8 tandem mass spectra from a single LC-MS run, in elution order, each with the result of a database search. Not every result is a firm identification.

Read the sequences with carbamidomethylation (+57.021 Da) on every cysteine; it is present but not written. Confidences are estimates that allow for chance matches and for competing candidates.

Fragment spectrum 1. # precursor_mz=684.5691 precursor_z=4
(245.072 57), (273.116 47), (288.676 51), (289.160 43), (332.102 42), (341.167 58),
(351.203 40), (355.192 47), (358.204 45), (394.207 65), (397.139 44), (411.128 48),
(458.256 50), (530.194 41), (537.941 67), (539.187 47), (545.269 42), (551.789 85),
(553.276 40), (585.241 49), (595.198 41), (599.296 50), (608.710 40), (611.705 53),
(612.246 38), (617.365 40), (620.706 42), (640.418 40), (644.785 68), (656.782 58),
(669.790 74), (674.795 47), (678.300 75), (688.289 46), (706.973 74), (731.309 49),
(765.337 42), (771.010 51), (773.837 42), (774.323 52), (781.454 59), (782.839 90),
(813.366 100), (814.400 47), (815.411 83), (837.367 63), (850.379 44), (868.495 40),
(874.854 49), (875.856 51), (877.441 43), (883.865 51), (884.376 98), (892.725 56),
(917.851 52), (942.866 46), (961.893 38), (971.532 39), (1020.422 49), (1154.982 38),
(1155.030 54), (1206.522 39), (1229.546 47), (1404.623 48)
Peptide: NLAKPGVTSTSDSEDEDDQEGEKKR (confidence 0.90)
Matched peaks:
(245.072 57) <none>, (273.116 47) <none>, (288.676 51) <none>, (289.160 43) <none>, (332.102 42) <none>, (341.167 58) <none>,
(351.203 40) <none>, (355.192 47) <none>, (358.204 45) <none>, (394.207 65) <none>, (397.139 44) <none>, (411.128 48) <none>,
(458.256 50) <none>, (530.194 41) <none>, (537.941 67) <none>, (539.187 47) <none>, (545.269 42) <none>, (551.789 85) <none>,
(553.276 40) <none>, (585.241 49) <none>, (595.198 41) <none>, (599.296 50) <none>, (608.710 40) <none>, (611.705 53) <none>,
(612.246 38) <none>, (617.365 40) <y5>, (620.706 42) <none>, (640.418 40) <none>, (644.785 68) <none>, (656.782 58) <none>,
(669.790 74) <none>, (674.795 47) <y11(2+)>, (678.300 75) <none>, (688.289 46) <none>, (706.973 74) <none>, (731.309 49) <none>,
(765.337 42) <none>, (771.010 51) <none>, (773.837 42) <y13-H2O(2+)>, (774.323 52) <y13-NH3(2+)>, (781.454 59) <b8>, (782.839 90) <y13(2+)>,
(813.366 100) <none>, (814.400 47) <none>, (815.411 83) <none>, (837.367 63) <none>, (850.379 44) <none>, (868.495 40) <b9>,
(874.854 49) <y15-H2O(2+)>, (875.856 51) <none>, (877.441 43) <none>, (883.865 51) <y15(2+)>, (884.376 98) <none>, (892.725 56) <none>,
(917.851 52) <none>, (942.866 46) <none>, (961.893 38) <none>, (971.532 39) <none>, (1020.422 49) <none>, (1154.982 38) <y21(2+)>,
(1155.030 54) <none>, (1206.522 39) <none>, (1229.546 47) <none>, (1404.623 48) <none>

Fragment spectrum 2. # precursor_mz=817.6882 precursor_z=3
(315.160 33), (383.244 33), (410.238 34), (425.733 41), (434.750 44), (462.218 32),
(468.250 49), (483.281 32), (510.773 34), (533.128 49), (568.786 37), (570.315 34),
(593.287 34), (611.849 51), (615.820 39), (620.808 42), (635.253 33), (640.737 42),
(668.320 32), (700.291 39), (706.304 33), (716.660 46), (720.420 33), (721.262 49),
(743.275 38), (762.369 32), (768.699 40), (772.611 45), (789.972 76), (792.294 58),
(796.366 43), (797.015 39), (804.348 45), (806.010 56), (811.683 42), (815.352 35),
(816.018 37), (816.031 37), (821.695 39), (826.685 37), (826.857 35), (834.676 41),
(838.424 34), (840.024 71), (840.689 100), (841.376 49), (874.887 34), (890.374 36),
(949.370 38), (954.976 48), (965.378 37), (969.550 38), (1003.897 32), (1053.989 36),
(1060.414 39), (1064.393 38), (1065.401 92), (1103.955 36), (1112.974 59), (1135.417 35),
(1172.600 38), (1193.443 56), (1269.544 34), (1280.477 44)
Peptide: NLAKPGVTSTSDSEDEDDQEGEK (confidence 0.90)
Matched peaks:
(315.160 33) <none>, (383.244 33) <none>, (410.238 34) <b4-NH3>, (425.733 41) <none>, (434.750 44) <b9(2+)>, (462.218 32) <y4>,
(468.250 49) <none>, (483.281 32) <none>, (510.773 34) <none>, (533.128 49) <none>, (568.786 37) <none>, (570.315 34) <none>,
(593.287 34) <none>, (611.849 51) <none>, (615.820 39) <none>, (620.808 42) <b13-H2O(2+)>, (635.253 33) <none>, (640.737 42) <y11(2+)>,
(668.320 32) <none>, (700.291 39) <none>, (706.304 33) <none>, (716.660 46) <none>, (720.420 33) <none>, (721.262 49) <none>,
(743.275 38) <none>, (762.369 32) <none>, (768.699 40) <none>, (772.611 45) <none>, (789.972 76) <none>, (792.294 58) <y14(2+)>,
(796.366 43) <none>, (797.015 39) <none>, (804.348 45) <none>, (806.010 56) <none>, (811.683 42) <p-H2O(3+)>, (815.352 35) <none>,
(816.018 37) <none>, (816.031 37) <none>, (821.695 39) <none>, (826.685 37) <none>, (826.857 35) <none>, (834.676 41) <none>,
(838.424 34) <none>, (840.024 71) <none>, (840.689 100) <none>, (841.376 49) <none>, (874.887 34) <none>, (890.374 36) <none>,
(949.370 38) <y8>, (954.976 48) <none>, (965.378 37) <none>, (969.550 38) <b10>, (1003.897 32) <y19-H2O(2+)>, (1053.989 36) <none>,
(1060.414 39) <none>, (1064.393 38) <y9>, (1065.401 92) <none>, (1103.955 36) <y21-NH3(2+)>, (1112.974 59) <none>, (1135.417 35) <none>,
(1172.600 38) <none>, (1193.443 56) <y10>, (1269.544 34) <none>, (1280.477 44) <y11>

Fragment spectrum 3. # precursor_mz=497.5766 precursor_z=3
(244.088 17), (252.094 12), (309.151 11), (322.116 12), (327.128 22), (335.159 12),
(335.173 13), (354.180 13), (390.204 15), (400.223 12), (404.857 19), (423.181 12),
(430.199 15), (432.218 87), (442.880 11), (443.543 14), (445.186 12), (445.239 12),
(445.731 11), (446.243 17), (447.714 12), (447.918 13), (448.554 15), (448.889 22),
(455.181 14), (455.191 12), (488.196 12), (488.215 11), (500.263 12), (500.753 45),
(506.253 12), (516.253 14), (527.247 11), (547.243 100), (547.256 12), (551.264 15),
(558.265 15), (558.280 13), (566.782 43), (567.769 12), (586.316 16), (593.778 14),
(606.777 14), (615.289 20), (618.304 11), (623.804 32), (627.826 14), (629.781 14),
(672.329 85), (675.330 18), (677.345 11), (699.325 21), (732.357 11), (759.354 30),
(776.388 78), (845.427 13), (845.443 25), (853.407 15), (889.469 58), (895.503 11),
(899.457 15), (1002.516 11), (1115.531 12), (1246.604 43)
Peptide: FPNDQLTKDQER (confidence 0.99)
Matched peaks:
(244.088 17) <none>, (252.094 12) <none>, (309.151 11) <none>, (322.116 12) <none>, (327.128 22) <int PND>, (335.159 12) <none>,
(335.173 13) <none>, (354.180 13) <none>, (390.204 15) <none>, (400.223 12) <none>, (404.857 19) <none>, (423.181 12) <none>,
(430.199 15) <none>, (432.218 87) <y3>, (442.880 11) <none>, (443.543 14) <none>, (445.186 12) <none>, (445.239 12) <y7(2+)>,
(445.731 11) <none>, (446.243 17) <none>, (447.714 12) <none>, (447.918 13) <none>, (448.554 15) <y11(3+)>, (448.889 22) <y11(3+) M+1>,
(455.181 14) <none>, (455.191 12) <none>, (488.196 12) <none>, (488.215 11) <none>, (500.263 12) <y8-H2O(2+)>, (500.753 45) <y8-NH3(2+)>,
(506.253 12) <none>, (516.253 14) <none>, (527.247 11) <none>, (547.243 100) <y4>, (547.256 12) <none>, (551.264 15) <none>,
(558.265 15) <y9-NH3(2+)>, (558.280 13) <none>, (566.782 43) <y9(2+)>, (567.769 12) <none>, (586.316 16) <none>, (593.778 14) <none>,
(606.777 14) <none>, (615.289 20) <y10-NH3(2+)>, (618.304 11) <none>, (623.804 32) <y10(2+)>, (627.826 14) <none>, (629.781 14) <none>,
(672.329 85) <y11(2+)>, (675.330 18) <none>, (677.345 11) <none>, (699.325 21) <none>, (732.357 11) <none>, (759.354 30) <y6-NH3>,
(776.388 78) <y6>, (845.427 13) <none>, (845.443 25) <none>, (853.407 15) <none>, (889.469 58) <y7>, (895.503 11) <none>,
(899.457 15) <none>, (1002.516 11) <none>, (1115.531 12) <y9-NH3>, (1246.604 43) <y10>

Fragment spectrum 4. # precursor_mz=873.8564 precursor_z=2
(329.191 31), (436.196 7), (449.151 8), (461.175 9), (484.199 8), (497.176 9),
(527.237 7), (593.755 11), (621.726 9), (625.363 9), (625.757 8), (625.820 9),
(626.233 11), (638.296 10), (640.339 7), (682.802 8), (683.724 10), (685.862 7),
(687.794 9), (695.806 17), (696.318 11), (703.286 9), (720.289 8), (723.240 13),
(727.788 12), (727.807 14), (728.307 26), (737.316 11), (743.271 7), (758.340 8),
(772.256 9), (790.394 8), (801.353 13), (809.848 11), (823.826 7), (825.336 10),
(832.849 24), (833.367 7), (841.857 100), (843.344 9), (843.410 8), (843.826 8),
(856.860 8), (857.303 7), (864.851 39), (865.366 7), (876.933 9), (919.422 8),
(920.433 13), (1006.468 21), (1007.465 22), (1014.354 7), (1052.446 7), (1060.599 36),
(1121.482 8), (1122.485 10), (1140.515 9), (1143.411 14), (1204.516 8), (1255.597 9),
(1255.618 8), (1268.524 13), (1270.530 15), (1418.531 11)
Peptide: EYWM(+15.99)DSEGEM(+15.99)KPGR (confidence 0.99)
Matched peaks:
(329.191 31) <y3>, (436.196 7) <none>, (449.151 8) <int WM(+15.99)D>, (461.175 9) <b3-H2O>, (484.199 8) <none>, (497.176 9) <none>,
(527.237 7) <none>, (593.755 11) <none>, (621.726 9) <none>, (625.363 9) <none>, (625.757 8) <y11-H2O(2+)>, (625.820 9) <none>,
(626.233 11) <b4>, (638.296 10) <none>, (640.339 7) <none>, (682.802 8) <none>, (683.724 10) <none>, (685.862 7) <none>,
(687.794 9) <none>, (695.806 17) <y12-CH4SO(2+)>, (696.318 11) <none>, (703.286 9) <none>, (720.289 8) <none>, (723.240 13) <b5-H2O>,
(727.788 12) <none>, (727.807 14) <y12(2+)>, (728.307 26) <none>, (737.316 11) <none>, (743.271 7) <none>, (758.340 8) <none>,
(772.256 9) <none>, (790.394 8) <y7>, (801.353 13) <none>, (809.848 11) <none>, (823.826 7) <none>, (825.336 10) <none>,
(832.849 24) <none>, (833.367 7) <none>, (841.857 100) <p-CH4SO(2+)>, (843.344 9) <none>, (843.410 8) <none>, (843.826 8) <none>,
(856.860 8) <none>, (857.303 7) <none>, (864.851 39) <p-H2O(2+)>, (865.366 7) <none>, (876.933 9) <none>, (919.422 8) <y8>,
(920.433 13) <none>, (1006.468 21) <y9>, (1007.465 22) <y9 M+1>, (1014.354 7) <b8>, (1052.446 7) <none>, (1060.599 36) <none>,
(1121.482 8) <y10>, (1122.485 10) <y10 M+1>, (1140.515 9) <none>, (1143.411 14) <b9>, (1204.516 8) <none>, (1255.597 9) <none>,
(1255.618 8) <none>, (1268.524 13) <y11>, (1270.530 15) <none>, (1418.531 11) <b11>

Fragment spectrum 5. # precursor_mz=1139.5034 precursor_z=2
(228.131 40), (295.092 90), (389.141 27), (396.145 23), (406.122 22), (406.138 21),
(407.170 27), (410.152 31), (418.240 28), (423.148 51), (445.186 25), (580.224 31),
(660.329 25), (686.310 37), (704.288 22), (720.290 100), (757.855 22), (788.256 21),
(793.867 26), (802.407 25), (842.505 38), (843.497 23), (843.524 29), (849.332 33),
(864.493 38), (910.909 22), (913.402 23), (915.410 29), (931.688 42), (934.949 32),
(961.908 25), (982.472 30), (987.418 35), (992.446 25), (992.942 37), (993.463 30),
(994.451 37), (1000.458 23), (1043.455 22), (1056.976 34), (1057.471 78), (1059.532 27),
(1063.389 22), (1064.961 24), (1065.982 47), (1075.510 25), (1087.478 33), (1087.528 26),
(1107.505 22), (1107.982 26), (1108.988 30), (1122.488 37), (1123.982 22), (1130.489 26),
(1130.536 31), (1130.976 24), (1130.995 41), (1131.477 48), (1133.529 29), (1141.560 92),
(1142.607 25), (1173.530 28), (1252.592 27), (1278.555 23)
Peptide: LNEGNSAMANGIEKEPEAQEM(+15.99) (confidence 0.55); alternatively LNEGNSAM(+15.99)ANGIEKEPEAQEM (confidence 0.35)
Localization is not certain.
Matched peaks for the leading candidate:
(228.131 40) <b2>, (295.092 90) <y2>, (389.141 27) <none>, (396.145 23) <none>, (406.122 22) <y3-NH3>, (406.138 21) <none>,
(407.170 27) <none>, (410.152 31) <none>, (418.240 28) <none>, (423.148 51) <y3>, (445.186 25) <none>, (580.224 31) <none>,
(660.329 25) <none>, (686.310 37) <b7>, (704.288 22) <none>, (720.290 100) <y6>, (757.855 22) <none>, (788.256 21) <none>,
(793.867 26) <none>, (802.407 25) <none>, (842.505 38) <none>, (843.497 23) <none>, (843.524 29) <none>, (849.332 33) <y7>,
(864.493 38) <none>, (910.909 22) <none>, (913.402 23) <none>, (915.410 29) <none>, (931.688 42) <none>, (934.949 32) <none>,
(961.908 25) <none>, (982.472 30) <none>, (987.418 35) <none>, (992.446 25) <b19(2+)>, (992.942 37) <b19(2+) M+1>, (993.463 30) <none>,
(994.451 37) <none>, (1000.458 23) <none>, (1043.455 22) <none>, (1056.976 34) <b20(2+)>, (1057.471 78) <b20(2+) M+1>, (1059.532 27) <none>,
(1063.389 22) <none>, (1064.961 24) <none>, (1065.982 47) <none>, (1075.510 25) <none>, (1087.478 33) <none>, (1087.528 26) <none>,
(1107.505 22) <none>, (1107.982 26) <none>, (1108.988 30) <none>, (1122.488 37) <none>, (1123.982 22) <none>, (1130.489 26) <p-H2O(2+)>,
(1130.536 31) <none>, (1130.976 24) <none>, (1130.995 41) <p-NH3(2+)>, (1131.477 48) <none>, (1133.529 29) <none>, (1141.560 92) <none>,
(1142.607 25) <none>, (1173.530 28) <none>, (1252.592 27) <none>, (1278.555 23) <none>

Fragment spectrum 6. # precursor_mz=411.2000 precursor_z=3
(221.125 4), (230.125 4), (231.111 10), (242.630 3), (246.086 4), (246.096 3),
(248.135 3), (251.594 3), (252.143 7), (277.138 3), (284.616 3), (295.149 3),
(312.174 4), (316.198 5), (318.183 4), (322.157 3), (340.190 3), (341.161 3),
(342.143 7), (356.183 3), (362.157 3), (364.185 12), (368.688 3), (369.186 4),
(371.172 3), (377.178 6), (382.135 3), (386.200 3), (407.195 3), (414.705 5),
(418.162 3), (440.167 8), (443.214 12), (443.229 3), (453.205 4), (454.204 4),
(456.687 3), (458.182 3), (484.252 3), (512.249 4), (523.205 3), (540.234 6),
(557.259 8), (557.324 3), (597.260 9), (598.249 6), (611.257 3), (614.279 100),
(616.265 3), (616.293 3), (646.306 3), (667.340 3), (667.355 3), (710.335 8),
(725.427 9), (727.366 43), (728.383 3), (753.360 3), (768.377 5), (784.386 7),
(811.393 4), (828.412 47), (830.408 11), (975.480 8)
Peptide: AGQFTLGNMHR (confidence 0.99)
Matched peaks:
(221.125 4) <none>, (230.125 4) <none>, (231.111 10) <none>, (242.630 3) <none>, (246.086 4) <none>, (246.096 3) <none>,
(248.135 3) <none>, (251.594 3) <none>, (252.143 7) <none>, (277.138 3) <none>, (284.616 3) <none>, (295.149 3) <y2-NH3>,
(312.174 4) <y2>, (316.198 5) <none>, (318.183 4) <none>, (322.157 3) <none>, (340.190 3) <none>, (341.161 3) <none>,
(342.143 7) <none>, (356.183 3) <none>, (362.157 3) <none>, (364.185 12) <y6(2+)>, (368.688 3) <none>, (369.186 4) <none>,
(371.172 3) <none>, (377.178 6) <int QFT>, (382.135 3) <none>, (386.200 3) <int TLGN>, (407.195 3) <none>, (414.705 5) <y7(2+)>,
(418.162 3) <none>, (440.167 8) <int GNMH>, (443.214 12) <y3>, (443.229 3) <none>, (453.205 4) <none>, (454.204 4) <none>,
(456.687 3) <none>, (458.182 3) <none>, (484.252 3) <none>, (512.249 4) <none>, (523.205 3) <none>, (540.234 6) <y4-NH3>,
(557.259 8) <y4>, (557.324 3) <none>, (597.260 9) <y5-NH3>, (598.249 6) <none>, (611.257 3) <none>, (614.279 100) <y5>,
(616.265 3) <none>, (616.293 3) <none>, (646.306 3) <none>, (667.340 3) <none>, (667.355 3) <none>, (710.335 8) <y6-NH3>,
(725.427 9) <none>, (727.366 43) <y6>, (728.383 3) <none>, (753.360 3) <none>, (768.377 5) <none>, (784.386 7) <none>,
(811.393 4) <y7-NH3>, (828.412 47) <y7>, (830.408 11) <none>, (975.480 8) <y8>

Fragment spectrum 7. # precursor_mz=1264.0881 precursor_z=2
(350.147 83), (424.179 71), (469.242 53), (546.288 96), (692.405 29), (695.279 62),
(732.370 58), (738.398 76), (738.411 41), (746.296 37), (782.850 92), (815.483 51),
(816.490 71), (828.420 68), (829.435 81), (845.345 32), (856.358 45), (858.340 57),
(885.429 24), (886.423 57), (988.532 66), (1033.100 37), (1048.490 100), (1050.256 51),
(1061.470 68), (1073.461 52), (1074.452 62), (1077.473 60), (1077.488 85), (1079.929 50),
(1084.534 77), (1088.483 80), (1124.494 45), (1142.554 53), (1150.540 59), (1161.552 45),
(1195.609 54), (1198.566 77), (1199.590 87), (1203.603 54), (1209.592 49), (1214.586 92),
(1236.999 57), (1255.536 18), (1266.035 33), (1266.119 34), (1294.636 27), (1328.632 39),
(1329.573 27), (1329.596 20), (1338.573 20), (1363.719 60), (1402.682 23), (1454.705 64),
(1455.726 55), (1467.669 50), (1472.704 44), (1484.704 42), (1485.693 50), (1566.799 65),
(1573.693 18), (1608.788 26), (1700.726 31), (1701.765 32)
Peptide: DLQEQMEQAQQGGQAGPGQEELR (confidence 0.90)
Matched peaks:
(350.147 83) <none>, (424.179 71) <none>, (469.242 53) <none>, (546.288 96) <y4>, (692.405 29) <none>, (695.279 62) <none>,
(732.370 58) <none>, (738.398 76) <none>, (738.411 41) <none>, (746.296 37) <none>, (782.850 92) <none>, (815.483 51) <none>,
(816.490 71) <none>, (828.420 68) <y7>, (829.435 81) <none>, (845.345 32) <none>, (856.358 45) <b7-H2O>, (858.340 57) <none>,
(885.429 24) <y8>, (886.423 57) <none>, (988.532 66) <none>, (1033.100 37) <none>, (1048.490 100) <none>, (1050.256 51) <none>,
(1061.470 68) <none>, (1073.461 52) <b9>, (1074.452 62) <none>, (1077.473 60) <y20-NH3(2+)>, (1077.488 85) <none>, (1079.929 50) <none>,
(1084.534 77) <y10>, (1088.483 80) <none>, (1124.494 45) <none>, (1142.554 53) <none>, (1150.540 59) <none>, (1161.552 45) <none>,
(1195.609 54) <none>, (1198.566 77) <y12>, (1199.590 87) <none>, (1203.603 54) <none>, (1209.592 49) <none>, (1214.586 92) <none>,
(1236.999 57) <none>, (1255.536 18) <none>, (1266.035 33) <none>, (1266.119 34) <none>, (1294.636 27) <none>, (1328.632 39) <none>,
(1329.573 27) <b11>, (1329.596 20) <none>, (1338.573 20) <none>, (1363.719 60) <none>, (1402.682 23) <none>, (1454.705 64) <y14>,
(1455.726 55) <none>, (1467.669 50) <none>, (1472.704 44) <none>, (1484.704 42) <none>, (1485.693 50) <none>, (1566.799 65) <none>,
(1573.693 18) <none>, (1608.788 26) <none>, (1700.726 31) <none>, (1701.765 32) <none>

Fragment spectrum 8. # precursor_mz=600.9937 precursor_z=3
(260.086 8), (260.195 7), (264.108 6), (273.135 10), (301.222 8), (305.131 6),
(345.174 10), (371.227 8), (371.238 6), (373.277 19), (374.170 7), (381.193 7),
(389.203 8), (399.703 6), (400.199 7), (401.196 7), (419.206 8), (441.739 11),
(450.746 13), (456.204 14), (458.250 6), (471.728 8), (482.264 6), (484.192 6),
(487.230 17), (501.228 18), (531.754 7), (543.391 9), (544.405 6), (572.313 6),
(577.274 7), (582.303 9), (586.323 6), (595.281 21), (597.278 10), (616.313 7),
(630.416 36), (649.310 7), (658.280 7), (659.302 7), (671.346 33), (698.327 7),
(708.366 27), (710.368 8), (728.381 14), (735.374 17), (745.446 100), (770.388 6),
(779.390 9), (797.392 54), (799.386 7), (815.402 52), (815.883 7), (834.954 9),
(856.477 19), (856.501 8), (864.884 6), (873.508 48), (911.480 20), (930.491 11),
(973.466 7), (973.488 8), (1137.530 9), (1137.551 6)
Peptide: VYHSLAGSLQDSGILLK (confidence 0.99)
Matched peaks:
(260.086 8) <int DSG>, (260.195 7) <y2>, (264.108 6) <none>, (273.135 10) <none>, (301.222 8) <none>, (305.131 6) <none>,
(345.174 10) <none>, (371.227 8) <int SGIL>, (371.238 6) <none>, (373.277 19) <y3>, (374.170 7) <none>, (381.193 7) <none>,
(389.203 8) <none>, (399.703 6) <none>, (400.199 7) <b3>, (401.196 7) <none>, (419.206 8) <none>, (441.739 11) <none>,
(450.746 13) <none>, (456.204 14) <none>, (458.250 6) <none>, (471.728 8) <none>, (482.264 6) <none>, (484.192 6) <none>,
(487.230 17) <b4>, (501.228 18) <none>, (531.754 7) <none>, (543.391 9) <y5>, (544.405 6) <none>, (572.313 6) <none>,
(577.274 7) <none>, (582.303 9) <b5-H2O>, (586.323 6) <none>, (595.281 21) <none>, (597.278 10) <none>, (616.313 7) <none>,
(630.416 36) <y6>, (649.310 7) <b13-H2O(2+)>, (658.280 7) <none>, (659.302 7) <none>, (671.346 33) <b6>, (698.327 7) <none>,
(708.366 27) <none>, (710.368 8) <b7-H2O>, (728.381 14) <b7>, (735.374 17) <none>, (745.446 100) <y7>, (770.388 6) <none>,
(779.390 9) <none>, (797.392 54) <b8-H2O>, (799.386 7) <none>, (815.402 52) <b8>, (815.883 7) <none>, (834.954 9) <none>,
(856.477 19) <y8-NH3>, (856.501 8) <none>, (864.884 6) <none>, (873.508 48) <y8>, (911.480 20) <none>, (930.491 11) <none>,
(973.466 7) <none>, (973.488 8) <none>, (1137.530 9) <none>, (1137.551 6) <none>

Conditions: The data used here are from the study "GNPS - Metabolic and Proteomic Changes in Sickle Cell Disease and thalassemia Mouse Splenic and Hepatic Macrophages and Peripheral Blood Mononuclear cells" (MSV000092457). The sample under study is from Mus musculus. Protease used: trypsin. The instrument used was timsTOF Pro 2.